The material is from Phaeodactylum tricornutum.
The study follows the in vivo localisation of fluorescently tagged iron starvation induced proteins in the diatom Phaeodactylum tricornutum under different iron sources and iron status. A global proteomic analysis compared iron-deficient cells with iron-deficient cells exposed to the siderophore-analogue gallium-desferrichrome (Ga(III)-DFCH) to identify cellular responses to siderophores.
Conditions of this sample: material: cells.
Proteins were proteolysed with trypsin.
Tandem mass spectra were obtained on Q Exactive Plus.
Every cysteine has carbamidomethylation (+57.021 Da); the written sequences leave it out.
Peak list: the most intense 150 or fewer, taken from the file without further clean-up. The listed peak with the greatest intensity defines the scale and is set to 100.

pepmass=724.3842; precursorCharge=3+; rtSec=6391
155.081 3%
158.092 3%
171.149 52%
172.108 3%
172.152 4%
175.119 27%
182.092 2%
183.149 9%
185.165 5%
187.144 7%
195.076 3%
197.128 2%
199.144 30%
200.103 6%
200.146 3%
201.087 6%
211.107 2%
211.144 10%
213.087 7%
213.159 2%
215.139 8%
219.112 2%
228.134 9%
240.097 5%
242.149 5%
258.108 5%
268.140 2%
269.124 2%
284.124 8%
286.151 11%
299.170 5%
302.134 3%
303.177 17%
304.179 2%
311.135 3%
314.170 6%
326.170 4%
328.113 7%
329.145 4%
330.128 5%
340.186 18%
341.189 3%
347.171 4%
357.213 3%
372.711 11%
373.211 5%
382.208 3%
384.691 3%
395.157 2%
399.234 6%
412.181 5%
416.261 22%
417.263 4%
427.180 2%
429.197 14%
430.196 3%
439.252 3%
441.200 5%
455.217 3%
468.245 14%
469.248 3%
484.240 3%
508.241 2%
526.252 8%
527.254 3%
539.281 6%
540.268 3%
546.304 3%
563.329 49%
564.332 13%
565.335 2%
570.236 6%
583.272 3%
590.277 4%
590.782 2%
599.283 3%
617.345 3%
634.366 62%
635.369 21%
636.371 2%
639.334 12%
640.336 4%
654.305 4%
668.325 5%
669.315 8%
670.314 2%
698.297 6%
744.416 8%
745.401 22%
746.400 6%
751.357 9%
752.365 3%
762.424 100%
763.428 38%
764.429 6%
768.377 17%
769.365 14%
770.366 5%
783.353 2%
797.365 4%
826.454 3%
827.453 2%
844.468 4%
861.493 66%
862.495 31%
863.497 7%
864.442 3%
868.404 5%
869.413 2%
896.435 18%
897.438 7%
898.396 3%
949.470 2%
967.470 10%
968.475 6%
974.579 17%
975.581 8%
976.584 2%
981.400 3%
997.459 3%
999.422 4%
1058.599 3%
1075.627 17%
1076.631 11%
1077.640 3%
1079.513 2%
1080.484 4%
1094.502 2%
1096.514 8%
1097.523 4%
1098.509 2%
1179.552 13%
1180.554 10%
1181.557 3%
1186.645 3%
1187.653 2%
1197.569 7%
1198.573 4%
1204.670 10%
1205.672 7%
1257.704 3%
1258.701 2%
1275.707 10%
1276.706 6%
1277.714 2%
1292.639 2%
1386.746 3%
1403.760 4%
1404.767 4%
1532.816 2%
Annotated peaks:
y1 +R: 175.119
y2 +Q: 303.177
y3 +L: 416.261
y4 +F: 563.329
y5 +A: 634.366
y6 +Q: 762.424
y7 +V: 861.493
y8 +L: 974.579
y9 +T: 1075.627
y10 +E: 1204.670
y11 +A: 1275.707
y12 +Q: 1403.760
y13 +E: 1532.816
b2 +VV: 199.144
b3 +D: 314.170
b4 +D: 429.197
b5 +P: 526.252
b6 +L: 639.334
b7 +E: 768.377
b8 +Q: 896.435
b9 +A: 967.470
b10 +E: 1096.514
b11 +T: 1197.569
y1-NH3: 158.092
y2-NH3: 286.151
y3-NH3: 399.234
y4-NH3: 546.304
y5-NH3: 617.345
y6-NH3: 745.401
y7-NH3: 844.468
y9-NH3: 1058.599
y10-H2O: 1186.645
y11-H2O: 1257.704
y12-NH3: 1386.746
b5-H2O: 508.241
b9-H2O: 949.470
b11-H2O: 1179.552
b12-H2O: 1292.639
a2: 171.149
QA-CO internal: 172.108
PL-CO internal: 183.149
LV-CO internal: 185.165
TL-CO internal: 187.144
TL-H2O internal: 197.128
QA internal: 200.103
AE internal: 201.087
PL internal: 211.144
DP internal: 213.087
LV internal: 213.159
TL internal: 215.139
AF internal: 219.112
VQ internal: 228.134
EQ-H2O internal: 240.097
LQ internal: 242.149
EQ internal: 258.108
AET-H2O internal: 284.124
VQA internal: 299.170
AET internal: 302.134
EQA-H2O internal: 311.135
DPL internal: 326.170
DDP internal: 328.113
EQA internal: 329.145
VDD internal: 330.128
PLE internal: 340.186
QAF internal: 347.171
VDDP internal: 427.180
QAET internal: 430.196
DDPL internal: 441.200
PLEQ internal: 468.245
PLEQA internal: 539.281
PLEQAE internal: 668.325
a2 isotope: 172.152
b2 isotope: 200.146
y2 isotope: 304.179
PLE internal isotope: 341.189
y3 isotope: 417.263
PLEQ internal isotope: 469.248
b5 isotope: 527.254
y4 isotope: 564.332
y4 2nd isotope: 565.335
y5 isotope: 635.369
y5 2nd isotope: 636.371
b6 isotope: 640.336
y6-NH3 isotope: 746.400
y6 isotope: 763.428
y6 2nd isotope: 764.429
y7 isotope: 862.495
y7 2nd isotope: 863.497
b8 isotope: 897.438
b9 isotope: 968.475
y8 isotope: 975.581
y8 2nd isotope: 976.584
y9 isotope: 1076.631
y9 2nd isotope: 1077.640
b10 isotope: 1097.523
b11-H2O isotope: 1180.554
b11-H2O 2nd isotope: 1181.557
y10-H2O isotope: 1187.653
b11 isotope: 1198.573
y10 isotope: 1205.672
y11-H2O isotope: 1258.701
y11 isotope: 1276.706
y11 2nd isotope: 1277.714
y12 isotope: 1404.767
Call: VVDDPLEQAETLVQAFLQR (confidence 99%)
Explained intensity: 86%
Observed mass: 2170.131 Da